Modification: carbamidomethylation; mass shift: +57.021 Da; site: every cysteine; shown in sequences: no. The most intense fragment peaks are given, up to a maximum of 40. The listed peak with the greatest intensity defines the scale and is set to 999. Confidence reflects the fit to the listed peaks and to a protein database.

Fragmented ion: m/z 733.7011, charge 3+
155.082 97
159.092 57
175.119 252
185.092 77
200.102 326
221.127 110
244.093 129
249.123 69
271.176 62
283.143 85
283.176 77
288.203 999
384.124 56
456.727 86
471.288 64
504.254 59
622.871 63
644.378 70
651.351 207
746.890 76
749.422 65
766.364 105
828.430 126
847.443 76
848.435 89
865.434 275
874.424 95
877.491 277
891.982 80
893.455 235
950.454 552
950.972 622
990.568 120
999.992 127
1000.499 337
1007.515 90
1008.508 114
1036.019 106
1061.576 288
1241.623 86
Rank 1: GAAVDEYFRQ[Deamidated]PVVDTFDIR
P(correct): 65%
Lower-ranked matches: GAAVDEYFRQPVVDTFDIR via the M+1 peak (25%)
Protein: Histone-arginine methyltransferase CARM1 (CARM1, Q86X55)
Annotation for the first candidate: y2 (288.20), y15++ (950.97), y16++ (1000.50), b3 (200.10), y9 (1061.58), y7 (865.43), y1 (175.12), y14++ (893.46), y5 (651.35), y17++ (1036.02), y6 (766.36), y7-NH3 (848.44), y7-H2O (847.44), y2-NH3 (271.18)

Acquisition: The origin of the sample is Homo sapiens. Extracellular vesicles isolated from macrophage culture supernatants, digested and analysed by LC-MS/MS on a Q Exactive. Sample conditions: material: extracellular vesicles from monocyte-derived macrophages. Proteolytic enzyme: trypsin. How were the ions fragmented? By HCD.